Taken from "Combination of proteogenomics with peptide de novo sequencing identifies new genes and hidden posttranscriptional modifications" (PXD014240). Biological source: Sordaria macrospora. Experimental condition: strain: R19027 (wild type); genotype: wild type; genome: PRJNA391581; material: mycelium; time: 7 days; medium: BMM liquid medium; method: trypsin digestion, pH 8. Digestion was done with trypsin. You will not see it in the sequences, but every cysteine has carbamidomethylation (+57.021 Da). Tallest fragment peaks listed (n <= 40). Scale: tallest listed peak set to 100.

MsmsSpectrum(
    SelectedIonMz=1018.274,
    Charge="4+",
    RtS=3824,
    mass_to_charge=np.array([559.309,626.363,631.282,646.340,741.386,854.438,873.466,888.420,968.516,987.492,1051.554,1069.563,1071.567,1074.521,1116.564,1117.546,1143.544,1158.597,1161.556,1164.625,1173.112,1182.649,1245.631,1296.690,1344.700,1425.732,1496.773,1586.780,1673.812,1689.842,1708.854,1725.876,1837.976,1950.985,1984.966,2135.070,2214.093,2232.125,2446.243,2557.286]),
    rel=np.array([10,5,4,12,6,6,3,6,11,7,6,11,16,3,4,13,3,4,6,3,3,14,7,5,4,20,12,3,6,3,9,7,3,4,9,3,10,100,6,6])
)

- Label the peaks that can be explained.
  y5 559.309
y6 646.340
y8 873.466
y10 1071.567
y11 1158.597
y12 1245.631
y13 1344.700
y19 1950.985
y21 2135.070
y22 2232.125
y22^2 1116.564
y23^2 1173.112
y24 2446.243
b6 626.363
b7 741.386
b9 968.516
b10 1069.563
b11 1182.649
b12 1296.690
b13 1425.732
b14 1496.773
b16 1725.876
y22-H2O 2214.093
y25-NH3 2557.286
b10-H2O 1051.554
b16-NH3 1708.854
b16-H2O^2 854.438
int PPSPHD 631.282

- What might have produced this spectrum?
  RLEAGVN[Deamidated]NLTLNEAQTLPPSPHDTGVVSSPTNISPVDTK - highly likely, 95%